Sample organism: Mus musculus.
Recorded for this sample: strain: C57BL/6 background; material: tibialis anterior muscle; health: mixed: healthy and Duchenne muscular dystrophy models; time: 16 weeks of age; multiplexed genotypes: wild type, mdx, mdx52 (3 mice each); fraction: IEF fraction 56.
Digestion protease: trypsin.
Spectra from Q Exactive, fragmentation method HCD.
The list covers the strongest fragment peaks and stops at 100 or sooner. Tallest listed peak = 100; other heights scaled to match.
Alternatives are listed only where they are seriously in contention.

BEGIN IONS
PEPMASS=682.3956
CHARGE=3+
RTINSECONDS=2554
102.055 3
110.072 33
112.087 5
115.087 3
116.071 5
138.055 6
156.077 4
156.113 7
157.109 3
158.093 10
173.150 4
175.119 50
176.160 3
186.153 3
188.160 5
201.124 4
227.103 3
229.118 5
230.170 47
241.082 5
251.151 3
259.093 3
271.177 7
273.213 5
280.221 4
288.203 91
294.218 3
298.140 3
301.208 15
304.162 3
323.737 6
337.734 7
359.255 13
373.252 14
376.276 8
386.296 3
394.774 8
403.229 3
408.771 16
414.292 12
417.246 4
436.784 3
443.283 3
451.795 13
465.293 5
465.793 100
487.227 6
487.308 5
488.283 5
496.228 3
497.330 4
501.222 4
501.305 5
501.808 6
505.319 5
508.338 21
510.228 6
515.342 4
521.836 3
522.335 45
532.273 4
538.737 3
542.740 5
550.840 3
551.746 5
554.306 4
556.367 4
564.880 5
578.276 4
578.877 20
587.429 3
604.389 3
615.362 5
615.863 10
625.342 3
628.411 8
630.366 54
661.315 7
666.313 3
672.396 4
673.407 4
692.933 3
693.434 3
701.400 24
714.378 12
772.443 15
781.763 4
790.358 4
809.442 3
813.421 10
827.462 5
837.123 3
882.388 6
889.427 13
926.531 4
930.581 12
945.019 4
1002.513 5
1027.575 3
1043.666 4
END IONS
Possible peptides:
1. [+229.1629]-K[+229.1629]SAANLIVEEEDLR | 0.99
Error: +3.9 ppm
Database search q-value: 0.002
Residues the ladder does not order: none
Ions assigned: 102.055 (imm E), 112.087 (imm R-NH3), 157.109 (y1-H2O+), 158.093 (y1-NH3+), 175.119 (y1+), 201.124 (internal VE-CO), 229.118 (internal VE), 230.170 (tag ion), 241.082 (internal EE-H2O), 259.093 (internal EE), 271.177 (y2-NH3+), 288.203 (y2+), 294.218 (b1++), 337.734 (b2++), 373.252 (b3++), 403.229 (y3+), 408.771 (b4++), 465.793 (b5++), 522.335 (b6++), 532.273 (y4+), 578.877 (b7++), 587.429 (b1+), 628.411 (b8++), 661.315 (y5+), 692.933 (b9++), 693.434 (b9++ M+1), 790.358 (y6+), 889.427 (y7+), 930.581 (b5+), 1002.513 (y8+), 1043.666 (b6+)